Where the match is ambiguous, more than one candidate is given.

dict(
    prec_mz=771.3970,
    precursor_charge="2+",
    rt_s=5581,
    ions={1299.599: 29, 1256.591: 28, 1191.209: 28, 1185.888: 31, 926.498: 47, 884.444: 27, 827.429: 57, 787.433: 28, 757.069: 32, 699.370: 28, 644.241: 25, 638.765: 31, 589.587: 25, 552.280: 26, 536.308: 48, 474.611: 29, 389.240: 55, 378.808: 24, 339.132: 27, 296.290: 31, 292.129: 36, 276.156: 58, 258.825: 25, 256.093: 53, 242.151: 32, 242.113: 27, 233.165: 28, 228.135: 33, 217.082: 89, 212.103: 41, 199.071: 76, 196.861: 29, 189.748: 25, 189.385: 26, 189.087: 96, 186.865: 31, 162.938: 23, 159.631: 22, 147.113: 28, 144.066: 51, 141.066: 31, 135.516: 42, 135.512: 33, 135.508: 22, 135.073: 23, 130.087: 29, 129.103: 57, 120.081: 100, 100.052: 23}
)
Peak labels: y1 +K at 147.113, y2 +E at 276.156, y3 +I at 389.240, y4 +F at 536.308, y5 +Y at 699.370, y6 +Q at 827.429, y7 +V at 926.498, b2 +DT at 217.082, y1-18 at 129.103, y1-17 at 130.087, b2-18 at 199.071, b3-18 at 256.093, a2 at 189.087, internal VQ at 228.135, internal AGL at 242.151, internal QY at 292.129, internal QYFI at 552.280, F immonium at 120.081
Putative IDs:
* DTGTAGLVQYFIEK (confidence 99%)
Modifications: none | Elemental formula: C70H108N16O23 | Calculated mass: 1540.7773 Da | Mass error: +1.4 ppm | Matched intensity: 51% | Bond coverage: 8 of 13 | Taxon: Mus musculus | Neutral mass: 1540.779 Da

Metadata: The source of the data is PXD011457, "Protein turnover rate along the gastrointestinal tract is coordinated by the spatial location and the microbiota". The sample derives from Mus musculus. The sample: fraction: SAX fraction pH 3. Proteins were cut into peptides with trypsin. The fragments were produced by HCD.